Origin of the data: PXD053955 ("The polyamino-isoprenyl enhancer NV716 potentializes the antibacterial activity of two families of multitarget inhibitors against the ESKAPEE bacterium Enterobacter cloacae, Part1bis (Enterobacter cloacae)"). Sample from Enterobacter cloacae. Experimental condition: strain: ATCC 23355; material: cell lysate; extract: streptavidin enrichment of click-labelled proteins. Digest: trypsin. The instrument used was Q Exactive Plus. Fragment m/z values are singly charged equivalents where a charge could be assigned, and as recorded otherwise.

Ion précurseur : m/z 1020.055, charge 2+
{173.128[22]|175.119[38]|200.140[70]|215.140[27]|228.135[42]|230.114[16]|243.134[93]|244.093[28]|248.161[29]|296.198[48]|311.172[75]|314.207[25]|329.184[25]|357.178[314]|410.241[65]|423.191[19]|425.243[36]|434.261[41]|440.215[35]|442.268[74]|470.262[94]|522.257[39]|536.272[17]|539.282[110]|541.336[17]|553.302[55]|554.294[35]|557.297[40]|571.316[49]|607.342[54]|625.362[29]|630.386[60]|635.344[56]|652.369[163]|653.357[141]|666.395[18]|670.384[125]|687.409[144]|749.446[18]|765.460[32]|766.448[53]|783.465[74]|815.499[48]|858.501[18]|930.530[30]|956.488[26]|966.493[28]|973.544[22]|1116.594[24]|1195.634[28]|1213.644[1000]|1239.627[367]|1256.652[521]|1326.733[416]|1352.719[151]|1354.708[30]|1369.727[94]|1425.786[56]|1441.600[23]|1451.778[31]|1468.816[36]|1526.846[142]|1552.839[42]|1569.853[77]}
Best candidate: LENITVLPADDK[+43.0058]GPVSVTK
Reliability: 0.70
Other candidates: other (prob. 0.30)
Fragment ions: y12 at 1256.652, y12-17 at 1239.627, b3 at 357.178, b6-18 at 652.369, b12 at 1352.719, y7 at 687.409, b6-17 at 653.357, b6 at 670.384, y13 at 1369.727, b4 at 470.262, b2 at 243.134, y15 at 1569.853, a4 at 442.268, b7 at 783.465, internal-NI-28 at 200.140, y6 at 630.386, b5-18 at 553.302, b7-17 at 766.448, b5 at 571.316, internal-ITV-18 at 296.198, y15-17 at 1552.839, internal-NI at 228.135, y4 at 434.261, y14 at 1468.816, b7-18 at 765.460, y14-17 at 1451.778, y2 at 248.161, internal-EN at 244.093, a2 at 215.140, y9-17 at 956.488, a3 at 329.184, internal-ITV at 314.207, y9 at 973.544, y8 at 858.501, y10-17^2+ at 536.272